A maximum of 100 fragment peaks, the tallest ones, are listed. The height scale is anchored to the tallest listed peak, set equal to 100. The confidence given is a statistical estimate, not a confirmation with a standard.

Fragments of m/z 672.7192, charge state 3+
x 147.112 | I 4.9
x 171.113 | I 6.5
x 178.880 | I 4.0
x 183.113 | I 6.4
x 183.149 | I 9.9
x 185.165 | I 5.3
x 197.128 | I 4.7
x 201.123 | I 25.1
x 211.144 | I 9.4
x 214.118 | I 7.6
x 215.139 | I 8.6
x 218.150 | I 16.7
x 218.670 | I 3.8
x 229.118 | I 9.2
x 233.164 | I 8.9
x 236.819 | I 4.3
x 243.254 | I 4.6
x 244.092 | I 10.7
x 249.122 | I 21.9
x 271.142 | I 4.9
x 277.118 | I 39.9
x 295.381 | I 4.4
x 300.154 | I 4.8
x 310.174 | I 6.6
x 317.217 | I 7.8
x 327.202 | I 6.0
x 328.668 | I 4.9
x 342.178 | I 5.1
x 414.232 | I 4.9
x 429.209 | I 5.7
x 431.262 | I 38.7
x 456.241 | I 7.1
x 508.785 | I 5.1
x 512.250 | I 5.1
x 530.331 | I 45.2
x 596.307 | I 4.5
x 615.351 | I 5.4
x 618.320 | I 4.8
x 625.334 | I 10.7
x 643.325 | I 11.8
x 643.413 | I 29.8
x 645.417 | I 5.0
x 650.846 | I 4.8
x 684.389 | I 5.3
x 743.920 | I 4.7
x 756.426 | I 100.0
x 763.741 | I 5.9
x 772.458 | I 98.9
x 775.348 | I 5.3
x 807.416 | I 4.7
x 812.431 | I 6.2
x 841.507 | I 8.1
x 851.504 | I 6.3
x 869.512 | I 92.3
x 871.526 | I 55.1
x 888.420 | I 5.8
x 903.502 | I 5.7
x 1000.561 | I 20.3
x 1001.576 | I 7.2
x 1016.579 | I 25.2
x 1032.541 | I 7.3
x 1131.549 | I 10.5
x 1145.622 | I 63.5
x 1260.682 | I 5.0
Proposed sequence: IPPFSTLIFEVELVNVAK, confident
Monoisotopic mass: 2015.1343 Da; Backbone bonds with an ion: 12 of 17; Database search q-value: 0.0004; Protein: peptidylprolyl isomerase (NEMVEDRAFT_v1g129106, A7SRS8); Residues: 209-226; Species: Nematostella vectensis; Precursor neutral mass: 2015.136 Da
Annotated peaks:
y1: 147.112
int. VA: 171.113
a2: 183.149
int. TL-H2O: 197.128
y2-NH3: 201.123
b2: 211.144
int. VN: 214.118
int. TL: 215.139
y2: 218.150
int. EV: 229.118
int. FE-CO: 249.122
int. FE: 277.118
y3: 317.217
int. LVN: 327.202
int. PPF: 342.178
y4-NH3: 414.232
int. PPFS: 429.209
y4: 431.262
int. ELVN: 456.241
y5: 530.331
b6-H2O: 625.334
y6: 643.413
b7: 756.426
y7: 772.458
b8-H2O: 851.504
b8: 869.512
y8: 871.526
y16 2+: 903.502
y9: 1000.561
b9: 1016.579
b10: 1145.622

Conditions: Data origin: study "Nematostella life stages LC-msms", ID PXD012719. The sample originates from Nematostella vectensis. enzyme=trypsin. Note that the instrument was Q Exactive. Fragment peaks have been charge-reduced to 1+ wherever their charge could be determined.